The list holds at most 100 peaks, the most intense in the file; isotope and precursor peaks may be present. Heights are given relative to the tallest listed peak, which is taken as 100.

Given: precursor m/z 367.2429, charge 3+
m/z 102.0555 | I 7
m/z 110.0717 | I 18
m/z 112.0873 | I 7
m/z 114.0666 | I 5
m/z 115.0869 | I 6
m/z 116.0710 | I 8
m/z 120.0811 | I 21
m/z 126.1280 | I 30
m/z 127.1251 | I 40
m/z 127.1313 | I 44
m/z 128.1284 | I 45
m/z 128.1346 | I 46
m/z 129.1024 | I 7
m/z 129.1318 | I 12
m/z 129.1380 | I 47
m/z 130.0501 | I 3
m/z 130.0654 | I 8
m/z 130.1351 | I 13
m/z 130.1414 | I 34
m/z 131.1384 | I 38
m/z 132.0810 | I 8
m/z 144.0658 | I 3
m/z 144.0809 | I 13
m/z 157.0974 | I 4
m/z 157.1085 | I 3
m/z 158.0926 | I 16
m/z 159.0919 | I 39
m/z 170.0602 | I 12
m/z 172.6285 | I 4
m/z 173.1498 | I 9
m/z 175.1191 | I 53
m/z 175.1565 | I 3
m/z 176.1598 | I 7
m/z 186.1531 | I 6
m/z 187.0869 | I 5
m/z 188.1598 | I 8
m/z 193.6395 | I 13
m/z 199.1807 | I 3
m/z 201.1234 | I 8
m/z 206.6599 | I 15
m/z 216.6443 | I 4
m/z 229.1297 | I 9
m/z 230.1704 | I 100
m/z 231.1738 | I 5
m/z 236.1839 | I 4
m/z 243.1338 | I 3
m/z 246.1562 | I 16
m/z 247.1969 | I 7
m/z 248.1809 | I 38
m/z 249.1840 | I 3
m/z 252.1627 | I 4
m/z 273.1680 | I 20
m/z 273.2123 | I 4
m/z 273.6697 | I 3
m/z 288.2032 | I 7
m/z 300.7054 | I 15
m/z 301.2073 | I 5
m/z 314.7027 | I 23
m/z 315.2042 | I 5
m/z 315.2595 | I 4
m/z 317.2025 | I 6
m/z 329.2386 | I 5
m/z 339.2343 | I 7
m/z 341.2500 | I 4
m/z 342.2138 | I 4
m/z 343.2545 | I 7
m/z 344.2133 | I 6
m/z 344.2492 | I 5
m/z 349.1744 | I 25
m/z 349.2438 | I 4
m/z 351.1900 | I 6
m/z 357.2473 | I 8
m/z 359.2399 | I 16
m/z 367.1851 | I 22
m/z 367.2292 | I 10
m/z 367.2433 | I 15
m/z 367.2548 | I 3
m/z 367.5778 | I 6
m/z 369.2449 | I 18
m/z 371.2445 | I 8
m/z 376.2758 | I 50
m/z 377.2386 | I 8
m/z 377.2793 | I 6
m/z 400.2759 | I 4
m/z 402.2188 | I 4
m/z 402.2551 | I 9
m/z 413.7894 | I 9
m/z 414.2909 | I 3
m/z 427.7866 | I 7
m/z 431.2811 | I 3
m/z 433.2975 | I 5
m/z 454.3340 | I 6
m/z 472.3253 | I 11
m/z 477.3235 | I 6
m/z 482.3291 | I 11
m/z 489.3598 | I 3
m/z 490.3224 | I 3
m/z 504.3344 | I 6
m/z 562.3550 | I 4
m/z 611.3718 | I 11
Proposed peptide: [TMT6plex]-RLELLAR, likely; alternatively [TMT6plex]-RIELLAR, long shot
These differ only by I and L, which have the same mass.
Matched peaks (top candidate):
m/z 230.1704: whole tag
m/z 175.1191: y1
m/z 129.1380: reporter
m/z 128.1346: reporter
m/z 128.1284: reporter
m/z 127.1313: reporter
m/z 127.1251: reporter
m/z 131.1384: reporter
m/z 130.1414: reporter
m/z 126.1280: reporter
m/z 314.7027: b3++
m/z 246.1562: y2
m/z 158.0926: y1-NH3
m/z 359.2399: y3
m/z 367.2433: parent+++
m/z 130.1351: reporter
m/z 193.6395: b1++
m/z 129.1318: reporter
m/z 611.3718: b3-NH3
m/z 482.3291: b2-NH3
m/z 472.3253: y4
m/z 229.1297: y2-NH3
m/z 371.2445: b4++
m/z 427.7866: b5++
m/z 102.0555: immonium E
m/z 112.0873: immonium R-NH3
m/z 367.5778: parent+++ iso1
m/z 231.1738: whole tag iso1
m/z 315.2042: b3++ iso1
m/z 342.2138: y3-NH3
m/z 157.1085: y1-H2O

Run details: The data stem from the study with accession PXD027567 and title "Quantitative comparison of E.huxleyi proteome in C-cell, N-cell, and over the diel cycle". In terms of species, the sample is from Emiliania huxleyi. The protease used was trypsin. Spectra from Q Exactive HF, fragmentation method HCD.